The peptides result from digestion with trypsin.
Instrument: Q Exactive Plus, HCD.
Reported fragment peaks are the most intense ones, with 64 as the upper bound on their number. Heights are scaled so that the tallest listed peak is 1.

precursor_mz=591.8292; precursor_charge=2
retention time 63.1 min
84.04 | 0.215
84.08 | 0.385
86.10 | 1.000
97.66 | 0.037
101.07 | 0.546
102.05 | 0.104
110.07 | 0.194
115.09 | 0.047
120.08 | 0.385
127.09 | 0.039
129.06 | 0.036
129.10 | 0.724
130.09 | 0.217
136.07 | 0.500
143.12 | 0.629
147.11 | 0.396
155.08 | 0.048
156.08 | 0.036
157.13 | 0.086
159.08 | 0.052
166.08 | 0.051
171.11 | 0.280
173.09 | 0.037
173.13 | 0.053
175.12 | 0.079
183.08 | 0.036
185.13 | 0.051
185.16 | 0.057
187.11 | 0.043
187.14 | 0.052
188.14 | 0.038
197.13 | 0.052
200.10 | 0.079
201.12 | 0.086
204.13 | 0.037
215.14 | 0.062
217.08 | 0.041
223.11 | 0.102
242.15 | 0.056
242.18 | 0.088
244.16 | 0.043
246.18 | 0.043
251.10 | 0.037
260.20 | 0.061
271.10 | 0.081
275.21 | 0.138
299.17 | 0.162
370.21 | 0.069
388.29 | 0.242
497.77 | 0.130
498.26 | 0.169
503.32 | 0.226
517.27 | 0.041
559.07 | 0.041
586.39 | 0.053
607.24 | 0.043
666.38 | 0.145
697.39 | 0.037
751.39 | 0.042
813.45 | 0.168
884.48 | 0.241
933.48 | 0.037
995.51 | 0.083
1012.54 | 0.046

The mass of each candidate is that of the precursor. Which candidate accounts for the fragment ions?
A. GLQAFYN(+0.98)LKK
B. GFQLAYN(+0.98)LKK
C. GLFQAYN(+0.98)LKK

A fits best.

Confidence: secure, 99%
Ions assigned: 147.11 = y1, 275.21 = y2, 388.29 = y3, 503.32 = y4, 666.38 = y5, 813.45 = y6, 884.48 = y7, 1012.54 = y8, 171.11 = b2, 299.17 = b3, 370.21 = b4, 517.27 = b5, 129.10 = y1-H2O, 130.09 = y1-NH3, 995.51 = y8-NH3, 498.26 = y8-NH3²⁺, 143.12 = a2, 200.10 = int. QA, 242.15 = int. LQ, 242.18 = int. LK, 84.04 = imm Q-NH3, 84.08 = imm K-NH3, 86.10 = imm L/I, 101.07 = imm Q, 120.08 = imm F, 136.07 = imm Y